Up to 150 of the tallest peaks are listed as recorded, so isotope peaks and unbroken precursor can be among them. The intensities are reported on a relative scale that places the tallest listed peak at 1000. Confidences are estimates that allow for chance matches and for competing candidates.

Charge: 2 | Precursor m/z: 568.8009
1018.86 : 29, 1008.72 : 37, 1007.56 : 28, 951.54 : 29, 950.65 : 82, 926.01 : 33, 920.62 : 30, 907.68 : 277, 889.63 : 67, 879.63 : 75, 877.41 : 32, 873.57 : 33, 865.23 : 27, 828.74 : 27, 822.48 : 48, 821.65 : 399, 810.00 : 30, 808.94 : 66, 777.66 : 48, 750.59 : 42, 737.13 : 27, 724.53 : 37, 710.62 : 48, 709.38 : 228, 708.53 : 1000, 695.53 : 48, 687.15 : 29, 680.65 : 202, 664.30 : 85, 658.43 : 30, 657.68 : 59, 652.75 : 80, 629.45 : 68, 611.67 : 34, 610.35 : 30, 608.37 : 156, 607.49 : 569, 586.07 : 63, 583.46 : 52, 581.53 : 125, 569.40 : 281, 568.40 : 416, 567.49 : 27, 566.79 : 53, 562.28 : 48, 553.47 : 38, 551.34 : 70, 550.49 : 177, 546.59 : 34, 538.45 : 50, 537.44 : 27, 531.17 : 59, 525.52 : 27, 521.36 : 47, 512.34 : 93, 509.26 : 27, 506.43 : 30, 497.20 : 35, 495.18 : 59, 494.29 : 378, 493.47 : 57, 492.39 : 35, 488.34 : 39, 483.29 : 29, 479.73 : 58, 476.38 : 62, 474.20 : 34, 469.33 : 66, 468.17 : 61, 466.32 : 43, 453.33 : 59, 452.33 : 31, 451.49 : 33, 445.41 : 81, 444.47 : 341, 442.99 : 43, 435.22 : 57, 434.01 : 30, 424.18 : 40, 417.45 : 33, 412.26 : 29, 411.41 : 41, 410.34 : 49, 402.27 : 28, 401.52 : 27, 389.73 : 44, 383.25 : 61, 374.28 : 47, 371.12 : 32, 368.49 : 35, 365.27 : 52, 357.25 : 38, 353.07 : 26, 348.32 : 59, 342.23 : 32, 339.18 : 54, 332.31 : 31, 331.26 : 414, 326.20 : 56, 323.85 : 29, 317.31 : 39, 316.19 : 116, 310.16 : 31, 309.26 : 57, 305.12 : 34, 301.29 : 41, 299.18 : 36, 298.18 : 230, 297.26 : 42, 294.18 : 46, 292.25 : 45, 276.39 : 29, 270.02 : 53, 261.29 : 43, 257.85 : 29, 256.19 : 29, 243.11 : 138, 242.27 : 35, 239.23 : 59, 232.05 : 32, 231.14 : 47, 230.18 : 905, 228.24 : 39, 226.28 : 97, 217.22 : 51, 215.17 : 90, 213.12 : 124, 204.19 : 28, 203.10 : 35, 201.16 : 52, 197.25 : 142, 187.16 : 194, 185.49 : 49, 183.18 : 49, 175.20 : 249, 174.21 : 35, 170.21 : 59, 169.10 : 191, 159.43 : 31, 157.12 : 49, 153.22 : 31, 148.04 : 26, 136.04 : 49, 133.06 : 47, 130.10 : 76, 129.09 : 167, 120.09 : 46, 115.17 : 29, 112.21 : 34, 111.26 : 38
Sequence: EGELTYLGVR
Certainty: 0.99
Modifications: none
Calculated monoisotopic mass: 1135.5873 Da
Error: -0.1 ppm
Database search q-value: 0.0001
Protein match: Exopolyphosphatase (DR_A0185, Q9RYW9)
Species: Deinococcus radiodurans
Annotation:
* 175.20 = y1
* 331.26 = y3
* 444.47 = y4
* 607.49 = y5
* 708.53 = y6
* 821.65 = y7
* 950.65 = y8
* 187.16 = b2
* 316.19 = b3
* 169.10 = b2-H2O
* 298.18 = b3-H2O
* 512.34 = b5-H2O
* 445.41 = y4 isotope
* 608.37 = y5 isotope
* 709.38 = y6 isotope
* 822.48 = y7 isotope
* 951.54 = y8 isotope

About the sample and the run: Proteins were proteolysed with trypsin. Fragmentation: HCD. Fragment m/z values are accurate only to about 0.5.